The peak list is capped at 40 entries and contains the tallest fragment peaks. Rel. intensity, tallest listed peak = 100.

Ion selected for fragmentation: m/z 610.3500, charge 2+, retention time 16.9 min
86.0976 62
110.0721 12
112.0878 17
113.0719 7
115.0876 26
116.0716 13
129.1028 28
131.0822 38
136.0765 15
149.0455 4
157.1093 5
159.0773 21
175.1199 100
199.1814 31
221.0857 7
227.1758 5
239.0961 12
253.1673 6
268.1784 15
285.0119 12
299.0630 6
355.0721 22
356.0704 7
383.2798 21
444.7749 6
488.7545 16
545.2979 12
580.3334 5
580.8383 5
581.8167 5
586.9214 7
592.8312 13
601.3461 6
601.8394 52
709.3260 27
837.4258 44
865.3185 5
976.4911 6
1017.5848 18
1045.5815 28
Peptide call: LLRKGNYAER
Confidence: 0.90
Modified residues: none | Calculated monoisotopic mass: 1218.6833 Da | Precursor error: +1.8 ppm | Share of listed intensity explained: 62% | Cleavages seen: 4 of 9 | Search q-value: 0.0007 | Neutral mass: 1218.685 Da
What each peak is: [(175.1199, "y1+"), (709.3260, "y6+"), (837.4258, "y7+"), (227.1758, "b2+"), (383.2798, "b3+"), (1045.5815, "b9+"), (157.1093, "y1-H2O+"), (976.4911, "y8-NH3+"), (488.7545, "y8-NH3++"), (545.2979, "y9-NH3++"), (199.1814, "a2+"), (1017.5848, "a9+"), (601.3461, "prec-H2O++"), (601.8394, "prec-NH3++"), (86.0976, "imm L/I"), (112.0878, "imm R-NH3"), (136.0765, "imm Y")]

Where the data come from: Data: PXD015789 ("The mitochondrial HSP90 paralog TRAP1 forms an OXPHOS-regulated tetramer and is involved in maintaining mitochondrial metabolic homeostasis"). Source species: Homo sapiens. Recorded for this sample: strain: HEK293T; material: mitochondrial lysate pull-down; treatment: bait: TRAP1 wild type. Digestion enzyme: trypsin. The mass spectrometer used was Q Exactive, with HCD as the fragmentation method.